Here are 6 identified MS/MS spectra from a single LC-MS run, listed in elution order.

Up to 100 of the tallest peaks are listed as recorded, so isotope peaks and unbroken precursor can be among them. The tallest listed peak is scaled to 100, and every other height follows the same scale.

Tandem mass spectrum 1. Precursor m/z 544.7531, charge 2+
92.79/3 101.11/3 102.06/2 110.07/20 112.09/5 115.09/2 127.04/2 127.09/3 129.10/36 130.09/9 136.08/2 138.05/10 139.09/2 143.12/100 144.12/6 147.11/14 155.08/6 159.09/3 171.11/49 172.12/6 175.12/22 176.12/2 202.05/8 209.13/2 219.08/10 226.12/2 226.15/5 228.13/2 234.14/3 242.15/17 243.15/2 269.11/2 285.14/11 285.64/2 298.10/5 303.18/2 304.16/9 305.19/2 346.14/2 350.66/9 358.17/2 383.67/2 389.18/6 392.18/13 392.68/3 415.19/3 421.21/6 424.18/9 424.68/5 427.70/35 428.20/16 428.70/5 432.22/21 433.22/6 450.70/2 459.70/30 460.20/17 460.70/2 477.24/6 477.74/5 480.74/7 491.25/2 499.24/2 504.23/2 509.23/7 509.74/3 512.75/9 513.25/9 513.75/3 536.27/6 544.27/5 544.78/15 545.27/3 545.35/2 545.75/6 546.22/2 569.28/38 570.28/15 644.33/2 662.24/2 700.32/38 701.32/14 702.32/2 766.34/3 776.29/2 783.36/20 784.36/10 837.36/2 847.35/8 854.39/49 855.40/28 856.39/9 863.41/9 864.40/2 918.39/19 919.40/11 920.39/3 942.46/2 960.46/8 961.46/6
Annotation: [(102.06, "imm E"), (110.07, "imm H"), (112.09, "imm R-17"), (143.12, "a2"), (144.12, "a2 isotope"), (171.11, "b2"), (172.12, "b2 isotope"), (175.12, "y1"), (176.12, "y1 isotope"), (219.08, "internal AM(ox)"), (242.15, "b3"), (243.15, "b3 isotope"), (269.11, "internal MH"), (285.14, "y4^2+"), (285.64, "y4^2+ isotope"), (304.16, "y2"), (350.66, "y5^2+"), (389.18, "b4"), (392.18, "y6-64^2+"), (392.68, "y6-64^2+ isotope"), (415.19, "y3-17"), (424.18, "y6^2+"), (424.68, "y6^2+ isotope"), (427.70, "y7-64^2+"), (428.20, "y7-64^2+ isotope"), (428.70, "y7-64^2+ 2nd isotope"), (432.22, "y3"), (433.22, "y3 isotope"), (450.70, "y7-18^2+"), (459.70, "y7^2+"), (460.20, "y7^2+ isotope"), (460.70, "y7^2+ 2nd isotope"), (477.24, "y8-64^2+"), (477.74, "y8-64^2+ isotope"), (509.23, "y8^2+"), (509.74, "y8^2+ isotope"), (512.75, "precursor-64^2+"), (513.25, "precursor-64^2+ isotope"), (513.75, "precursor-64^2+ 2nd isotope"), (569.28, "y4"), (570.28, "y4 isotope"), (700.32, "y5"), (701.32, "y5 isotope"), (702.32, "y5 2nd isotope"), (783.36, "y6-64"), (784.36, "y6-64 isotope"), (847.35, "y6"), (854.39, "y7-64"), (855.40, "y7-64 isotope"), (918.39, "y7"), (919.40, "y7 isotope")]
Proposed sequence: AVAM(ox)MHQER, probability 0.99
Modifications: oxidation on M4 | Protein match: Serpin B7 (SERPINB7, O75635) | Measured neutral mass: 1087.492 Da

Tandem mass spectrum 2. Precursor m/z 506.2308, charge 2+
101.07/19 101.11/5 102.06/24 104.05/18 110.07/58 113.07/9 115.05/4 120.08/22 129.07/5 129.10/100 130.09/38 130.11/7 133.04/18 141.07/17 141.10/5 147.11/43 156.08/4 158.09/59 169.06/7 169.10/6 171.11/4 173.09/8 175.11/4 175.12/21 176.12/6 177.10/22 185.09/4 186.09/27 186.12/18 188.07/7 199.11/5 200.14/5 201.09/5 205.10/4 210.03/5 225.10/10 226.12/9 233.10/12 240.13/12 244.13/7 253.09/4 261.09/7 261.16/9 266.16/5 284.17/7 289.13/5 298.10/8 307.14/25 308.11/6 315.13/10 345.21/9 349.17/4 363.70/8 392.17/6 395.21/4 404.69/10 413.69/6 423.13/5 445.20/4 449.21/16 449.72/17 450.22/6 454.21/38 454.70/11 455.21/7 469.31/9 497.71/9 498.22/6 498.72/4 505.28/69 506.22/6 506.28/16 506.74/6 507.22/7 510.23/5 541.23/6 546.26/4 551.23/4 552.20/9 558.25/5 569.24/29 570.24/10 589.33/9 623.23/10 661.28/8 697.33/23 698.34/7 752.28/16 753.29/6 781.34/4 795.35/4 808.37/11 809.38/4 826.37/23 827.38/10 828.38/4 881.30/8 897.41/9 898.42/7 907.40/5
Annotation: [(101.11, "imm K"), (102.06, "imm E"), (120.08, "imm F"), (129.10, "y1-18"), (130.09, "y1-17"), (130.11, "y1-18 isotope"), (133.04, "imm C(cam)"), (147.11, "y1"), (158.09, "a2"), (169.06, "b2-17"), (186.09, "b2"), (289.13, "y2-18"), (298.10, "b3-17"), (307.14, "y2"), (315.13, "b3"), (349.17, "y5^2+"), (404.69, "y6-18^2+"), (413.69, "y6^2+"), (423.13, "internal DFC(cam)"), (449.21, "y7^2+"), (449.72, "y7^2+ isotope"), (450.22, "y7^2+ 2nd isotope"), (454.21, "y3"), (455.21, "y3 isotope"), (541.23, "b5-17"), (551.23, "y4-18"), (558.25, "b5"), (569.24, "y4"), (570.24, "y4 isotope"), (697.33, "y5"), (698.34, "y5 isotope"), (826.37, "y6"), (827.38, "y6 isotope"), (828.38, "y6 2nd isotope"), (897.41, "y7")]
Proposed sequence: NAEKDFC(cam)K, probability 0.99
Modifications: carbamidomethylation on C7 | Protein match: Serine protease inhibitor Kazal-type 5 (SPINK5, Q9NQ38) | Measured neutral mass: 1010.447 Da

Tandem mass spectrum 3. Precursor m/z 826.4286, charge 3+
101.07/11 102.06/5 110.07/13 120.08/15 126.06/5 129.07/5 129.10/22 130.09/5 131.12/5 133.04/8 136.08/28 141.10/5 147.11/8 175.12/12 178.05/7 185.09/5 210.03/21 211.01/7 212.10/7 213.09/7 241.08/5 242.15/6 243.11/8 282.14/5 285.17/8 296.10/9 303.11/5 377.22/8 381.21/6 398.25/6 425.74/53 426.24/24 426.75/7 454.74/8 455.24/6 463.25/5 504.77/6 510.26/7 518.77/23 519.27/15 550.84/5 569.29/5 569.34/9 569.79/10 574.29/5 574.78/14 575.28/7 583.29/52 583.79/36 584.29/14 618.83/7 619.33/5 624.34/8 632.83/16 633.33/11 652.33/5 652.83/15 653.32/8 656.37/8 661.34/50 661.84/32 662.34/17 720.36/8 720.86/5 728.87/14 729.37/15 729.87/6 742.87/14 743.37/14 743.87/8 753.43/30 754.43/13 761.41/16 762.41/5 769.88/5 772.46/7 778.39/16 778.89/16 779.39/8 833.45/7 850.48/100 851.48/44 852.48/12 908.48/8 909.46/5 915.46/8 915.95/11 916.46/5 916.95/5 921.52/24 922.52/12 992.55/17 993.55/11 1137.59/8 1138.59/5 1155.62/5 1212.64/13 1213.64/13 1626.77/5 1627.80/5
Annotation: [(101.07, "a1"), (102.06, "imm E"), (110.07, "imm H"), (120.08, "imm F"), (136.08, "imm Y"), (175.12, "y1"), (185.09, "internal PS"), (242.15, "b2"), (282.14, "internal PPS"), (285.17, "y5^2+"), (377.22, "y7^2+"), (381.21, "b6^2+"), (398.25, "b3"), (425.74, "y8^2+"), (426.24, "y8^2+ isotope"), (426.75, "y8^2+ 2nd isotope"), (454.74, "b7^2+"), (455.24, "b7^2+ isotope"), (518.77, "b8^2+"), (519.27, "b8^2+ isotope"), (569.34, "y5"), (569.79, "y11-17^2+"), (574.29, "b9-18^2+"), (574.78, "b9-17^2+"), (575.28, "b9-17^2+ isotope"), (583.29, "b9^2+"), (583.79, "b9^2+ isotope"), (584.29, "b9^2+ 2nd isotope"), (632.83, "b10^2+"), (633.33, "b10^2+ isotope"), (652.33, "b11-18^2+"), (652.83, "b11-17^2+"), (653.32, "b11-17^2+ isotope"), (656.37, "y6"), (661.34, "b11^2+"), (661.84, "b11^2+ isotope"), (662.34, "b11^2+ 2nd isotope"), (742.87, "b12^2+"), (743.37, "b12^2+ isotope"), (743.87, "b12^2+ 2nd isotope"), (753.43, "y7"), (754.43, "y7 isotope"), (761.41, "b6"), (762.41, "b6 isotope"), (778.39, "b13^2+"), (778.89, "b13^2+ isotope"), (779.39, "b13^2+ 2nd isotope"), (833.45, "y8-17"), (850.48, "y8"), (851.48, "y8 isotope"), (852.48, "y8 2nd isotope"), (908.48, "b7"), (921.52, "y9"), (922.52, "y9 isotope"), (992.55, "y10"), (993.55, "y10 isotope"), (1155.62, "y11"), (1212.64, "y12"), (1213.64, "y12 isotope")]
Proposed sequence: QLRPEHFQEVGYAAPPSPPLSR isolated at M+1, probability 0.90
Modifications: none | Protein match: Extracellular matrix protein 1 (ECM1, Q16610) | Measured neutral mass: 2476.264 Da (M+1 peak)

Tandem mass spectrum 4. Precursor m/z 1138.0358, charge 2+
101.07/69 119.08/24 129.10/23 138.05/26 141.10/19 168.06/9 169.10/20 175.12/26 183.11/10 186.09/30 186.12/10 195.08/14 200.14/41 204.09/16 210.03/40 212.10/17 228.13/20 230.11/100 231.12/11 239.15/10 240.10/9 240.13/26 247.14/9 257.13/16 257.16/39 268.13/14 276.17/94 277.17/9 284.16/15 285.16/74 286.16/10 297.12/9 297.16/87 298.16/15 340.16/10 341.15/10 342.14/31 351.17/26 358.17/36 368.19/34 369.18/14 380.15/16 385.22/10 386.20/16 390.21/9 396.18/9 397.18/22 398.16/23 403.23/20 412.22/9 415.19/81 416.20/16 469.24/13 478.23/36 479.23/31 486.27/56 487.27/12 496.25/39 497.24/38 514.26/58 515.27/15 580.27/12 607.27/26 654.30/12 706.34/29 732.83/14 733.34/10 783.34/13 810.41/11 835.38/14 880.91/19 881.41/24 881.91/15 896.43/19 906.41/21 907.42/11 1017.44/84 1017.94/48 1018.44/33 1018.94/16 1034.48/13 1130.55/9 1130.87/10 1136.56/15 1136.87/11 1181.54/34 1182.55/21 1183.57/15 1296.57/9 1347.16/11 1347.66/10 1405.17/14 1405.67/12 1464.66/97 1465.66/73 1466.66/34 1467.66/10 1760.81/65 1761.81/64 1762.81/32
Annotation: [(101.07, "imm Q"), (141.10, "internal PA-28"), (169.10, "internal PA"), (175.12, "y1"), (186.09, "internal QG"), (212.10, "b2-18"), (230.11, "b2"), (231.12, "b2 isotope"), (257.13, "internal QQ"), (276.17, "y2"), (277.17, "y2 isotope"), (285.16, "internal QGV"), (286.16, "internal QGV isotope"), (297.16, "internal PAQ"), (298.16, "internal PAQ isotope"), (340.16, "b3-18"), (341.15, "b3-17"), (358.17, "b3"), (368.19, "internal AQPA"), (397.18, "b4-18"), (398.16, "b4-17"), (415.19, "b4"), (416.20, "b4 isotope"), (478.23, "y4"), (486.27, "a5"), (487.27, "a5 isotope"), (496.25, "b5-18"), (497.24, "b5-17"), (514.26, "b5"), (515.27, "b5 isotope"), (580.27, "internal PAQPAD"), (607.27, "y5"), (706.34, "y6"), (732.83, "y13^2+"), (733.34, "y13^2+ isotope"), (810.41, "b8"), (835.38, "y7"), (880.91, "y16^2+"), (881.41, "y16^2+ isotope"), (881.91, "y16^2+ 2nd isotope"), (906.41, "y8"), (907.42, "y8 isotope"), (1017.44, "y9-17"), (1018.44, "y9-17 isotope"), (1034.48, "y9"), (1181.54, "y10"), (1182.55, "y10 isotope"), (1296.57, "y11"), (1464.66, "y13"), (1465.66, "y13 isotope"), (1466.66, "y13 2nd isotope"), (1467.66, "y13 3rd isotope"), (1760.81, "y16"), (1761.81, "y16 isotope"), (1762.81, "y16 2nd isotope")]
Proposed sequence: TQQGVPAQPADFQAEVESDTR isolated at M+1, probability 0.90
Modifications: none | Protein match: Receptor-type tyrosine-protein phosphatase F (PTPRF, P10586) | Measured neutral mass: 2274.057 Da (M+1 peak)

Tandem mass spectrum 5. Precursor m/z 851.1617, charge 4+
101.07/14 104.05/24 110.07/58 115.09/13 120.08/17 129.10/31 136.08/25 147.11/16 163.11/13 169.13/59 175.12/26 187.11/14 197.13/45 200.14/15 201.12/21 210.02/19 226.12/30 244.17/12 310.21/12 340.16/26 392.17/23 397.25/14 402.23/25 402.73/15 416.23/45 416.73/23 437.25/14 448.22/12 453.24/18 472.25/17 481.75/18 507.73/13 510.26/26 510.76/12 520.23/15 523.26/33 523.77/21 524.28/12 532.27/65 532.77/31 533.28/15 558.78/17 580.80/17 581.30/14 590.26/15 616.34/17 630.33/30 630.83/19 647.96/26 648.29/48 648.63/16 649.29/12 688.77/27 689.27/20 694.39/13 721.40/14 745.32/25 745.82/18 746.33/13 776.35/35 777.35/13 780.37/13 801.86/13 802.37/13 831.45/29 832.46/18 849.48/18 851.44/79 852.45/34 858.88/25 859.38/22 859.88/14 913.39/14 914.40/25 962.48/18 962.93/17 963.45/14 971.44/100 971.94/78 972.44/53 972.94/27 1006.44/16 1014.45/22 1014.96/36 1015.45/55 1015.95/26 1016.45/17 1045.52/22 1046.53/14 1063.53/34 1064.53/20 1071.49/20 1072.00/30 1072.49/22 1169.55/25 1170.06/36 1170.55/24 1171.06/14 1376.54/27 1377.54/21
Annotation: [(101.07, "imm Q"), (104.05, "imm M"), (110.07, "imm H"), (169.13, "internal PV-28"), (175.12, "y1"), (187.11, "b2"), (197.13, "internal PV"), (201.12, "internal SI"), (226.12, "internal PQ"), (310.21, "internal PVL"), (340.16, "internal PQN"), (392.17, "y3"), (397.25, "internal PVLS"), (416.23, "b8^2+"), (416.73, "b8^2+ isotope"), (437.25, "b4"), (453.24, "internal PQNL"), (481.75, "b9^2+"), (507.73, "y8^2+"), (520.23, "y4"), (523.26, "b10-18^2+"), (523.77, "b10-18^2+ isotope"), (524.28, "b5"), (532.27, "b10^2+"), (532.77, "b10^2+ isotope"), (533.28, "b10^2+ 2nd isotope"), (580.80, "b11^2+"), (581.30, "b11^2+ isotope"), (630.33, "b12^2+"), (630.83, "b12^2+ isotope"), (647.96, "y16^3+"), (648.29, "y5"), (649.29, "y5 isotope"), (688.77, "y11^2+"), (689.27, "y11^2+ isotope"), (694.39, "b7"), (745.32, "y12^2+"), (745.82, "y12^2+ isotope"), (776.35, "y6"), (777.35, "y6 isotope"), (801.86, "y13^2+"), (802.37, "y13^2+ isotope"), (831.45, "b8"), (832.46, "b8 isotope"), (858.88, "y14^2+"), (859.38, "y14^2+ isotope"), (859.88, "y14^2+ 2nd isotope"), (914.40, "y15-17^2+"), (962.48, "b9"), (962.93, "y16-17^2+"), (971.44, "y16^2+"), (971.94, "y16^2+ isotope"), (972.44, "y16^2+ 2nd isotope"), (972.94, "y16^2+ 3rd isotope"), (1006.44, "y17-17^2+"), (1014.45, "y8"), (1014.96, "y17^2+"), (1015.45, "y17^2+ isotope"), (1015.95, "y17^2+ 2nd isotope"), (1016.45, "y17^2+ 3rd isotope"), (1045.52, "b10-18"), (1046.53, "b10-18 isotope"), (1063.53, "b10"), (1064.53, "b10 isotope"), (1071.49, "y18^2+"), (1072.00, "y18^2+ isotope"), (1072.49, "y18^2+ 2nd isotope"), (1169.55, "y20^2+"), (1170.06, "y20^2+ isotope"), (1170.55, "y20^2+ 2nd isotope"), (1171.06, "y20^2+ 3rd isotope"), (1376.54, "y11"), (1377.54, "y11 isotope")]
Proposed sequence: VSIHSLGHMTPVLSPQNLLSC(cam)DTHQQQGC(cam)R isolated at M+1, probability 0.90
Modifications: carbamidomethylation on C21 and carbamidomethylation on C29 | Protein match: Tubulointerstitial nephritis antigen-like (TINAGL1, Q9GZM7) | Measured neutral mass: 3400.618 Da (M+1 peak)

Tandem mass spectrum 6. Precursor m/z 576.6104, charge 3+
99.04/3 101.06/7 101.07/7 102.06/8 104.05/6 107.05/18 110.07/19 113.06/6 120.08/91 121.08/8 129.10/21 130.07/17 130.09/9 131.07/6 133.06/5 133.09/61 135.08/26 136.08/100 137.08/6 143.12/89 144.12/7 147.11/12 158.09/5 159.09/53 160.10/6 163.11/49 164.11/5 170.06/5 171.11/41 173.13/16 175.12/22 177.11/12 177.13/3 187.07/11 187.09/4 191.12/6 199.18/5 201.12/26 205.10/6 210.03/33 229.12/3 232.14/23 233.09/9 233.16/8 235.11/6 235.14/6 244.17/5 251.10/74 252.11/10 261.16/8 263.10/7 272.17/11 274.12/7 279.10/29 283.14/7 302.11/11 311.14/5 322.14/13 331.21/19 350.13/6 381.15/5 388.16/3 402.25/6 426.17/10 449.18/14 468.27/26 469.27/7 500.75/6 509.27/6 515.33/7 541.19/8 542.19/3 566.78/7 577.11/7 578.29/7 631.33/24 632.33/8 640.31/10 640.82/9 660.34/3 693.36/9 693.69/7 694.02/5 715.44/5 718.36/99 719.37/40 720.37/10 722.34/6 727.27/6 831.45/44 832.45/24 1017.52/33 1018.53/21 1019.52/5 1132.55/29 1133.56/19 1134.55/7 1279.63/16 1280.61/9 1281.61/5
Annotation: [(110.07, "imm H"), (120.08, "imm F"), (121.08, "imm F isotope"), (136.08, "imm Y"), (137.08, "imm Y isotope"), (143.12, "a2"), (144.12, "a2 isotope"), (158.09, "y1-17"), (159.09, "imm W"), (160.10, "imm W isotope"), (171.11, "b2"), (173.13, "internal IS-28"), (175.12, "y1"), (187.07, "internal AN(deam)"), (201.12, "internal IS"), (232.14, "y2"), (233.09, "internal SY-18"), (235.11, "internal FD-28"), (251.10, "internal SY"), (252.11, "internal SY isotope"), (263.10, "internal FD"), (274.12, "internal DW-28"), (279.10, "internal N(deam)Y"), (283.14, "internal YF-28"), (302.11, "internal DW"), (311.14, "internal YF"), (331.21, "y3"), (350.13, "internal AN(deam)Y"), (388.16, "internal SYH"), (426.17, "internal N(deam)YF"), (449.18, "internal FDW"), (468.27, "y4"), (469.27, "y4 isotope"), (500.75, "y8-17^2+"), (509.27, "y8^2+"), (541.19, "internal N(deam)YFD"), (542.19, "internal N(deam)YFD isotope"), (566.78, "y9^2+"), (631.33, "y5"), (632.33, "y5 isotope"), (640.31, "y10^2+"), (640.82, "y10^2+ isotope"), (718.36, "y6"), (719.37, "y6 isotope"), (720.37, "y6 2nd isotope"), (831.45, "y7"), (832.45, "y7 isotope"), (1017.52, "y8"), (1018.53, "y8 isotope"), (1019.52, "y8 2nd isotope"), (1132.55, "y9"), (1133.56, "y9 isotope"), (1279.63, "y10")]
Proposed sequence: VAN(deam)YFDWISYHVGR, probability 0.99
Modifications: deamidation on N3 | Protein match: Complement factor I (CFI, P05156) | Measured neutral mass: 1726.809 Da

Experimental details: The specimen is from Homo sapiens. Protein digestion was performed with trypsin. Precursors were fragmented using HCD.